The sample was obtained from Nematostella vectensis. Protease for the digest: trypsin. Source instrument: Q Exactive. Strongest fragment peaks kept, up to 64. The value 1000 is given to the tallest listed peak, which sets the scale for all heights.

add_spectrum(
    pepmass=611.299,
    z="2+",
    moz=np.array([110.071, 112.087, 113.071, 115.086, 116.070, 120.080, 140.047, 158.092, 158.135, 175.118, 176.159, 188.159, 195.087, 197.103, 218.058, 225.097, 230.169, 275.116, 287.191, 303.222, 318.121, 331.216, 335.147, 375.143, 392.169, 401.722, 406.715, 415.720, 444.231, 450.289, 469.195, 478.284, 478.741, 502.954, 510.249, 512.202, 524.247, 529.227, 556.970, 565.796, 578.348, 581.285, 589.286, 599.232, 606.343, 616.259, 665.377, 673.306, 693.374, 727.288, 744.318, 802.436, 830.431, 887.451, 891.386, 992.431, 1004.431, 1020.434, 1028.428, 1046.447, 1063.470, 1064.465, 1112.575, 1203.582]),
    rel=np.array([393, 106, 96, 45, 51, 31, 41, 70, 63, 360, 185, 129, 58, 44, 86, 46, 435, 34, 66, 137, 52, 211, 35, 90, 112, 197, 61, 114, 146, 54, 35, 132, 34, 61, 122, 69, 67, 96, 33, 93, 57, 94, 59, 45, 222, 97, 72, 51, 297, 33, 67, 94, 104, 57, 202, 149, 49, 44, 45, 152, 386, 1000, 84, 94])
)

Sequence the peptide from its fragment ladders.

Precursor m/z 611.299 at 2+ works out to 1220.583 Da neutral mass.

The y series goes from the C-terminus, and its starting value is water plus a proton (19.018):
y1 175.118: +156.100 = R
y2 335.147: +160.029 = C(+57.02)
y3 392.169: +57.022 = G
y4 529.227: +137.058 = H
y5 616.259: +87.032 = S
y6 744.318: +128.059 = Q
y7 891.386: +147.068 = F
Step from the last y ion to MH+: 330.20 = T with the terminal +229.16

b-ion ladder, read starting at the N-terminus, from a single proton (1.007):
b1 331.216: +330.209 = T with the terminal +229.16
b2 478.284: +147.068 = F
b3 606.343: +128.059 = Q
b4 693.374: +87.031 = S
b5 830.431: +137.057 = H
b6 887.451: +57.020 = G
Step from the final b ion to the whole peptide (MH+ - H2O): 316.13 = maybe C(+57.02) + R; order not shown

So the match is [TMT6plex]-TFQSHGC[Carbamidomethyl]R, and its mass works out to 1220.592 Da.

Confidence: very likely
Fragment annotation: cleaved tag = 230.169, Imm-H = 110.071, y1 = 175.118, b4 = 693.374, b3 = 606.343, b1 = 331.216, y7 = 891.386, b6++ = 444.231, a1 = 303.222, b2 = 478.284, b5++ = 415.720, y3 = 392.169, Imm-R-NH3 = 112.087, b5 = 830.431, y5 = 616.259, y4 = 529.227, a5 = 802.436, y3-NH3 = 375.143, int(GC[Carbamidomethyl]) = 218.058, a4 = 665.377, y1-NH3 = 158.092, y4-NH3 = 512.202, b7++ = 524.247, y6 = 744.318, b5-H2O++ = 406.715, int(HG) = 195.087, b6 = 887.451, a3 = 578.348, a2 = 450.289, y2-NH3 = 318.121, int(SH) = 225.097, y5-NH3 = 599.232, int(SH-CO) = 197.103, y2 = 335.147, y6-NH3 = 727.288, Imm-F = 120.080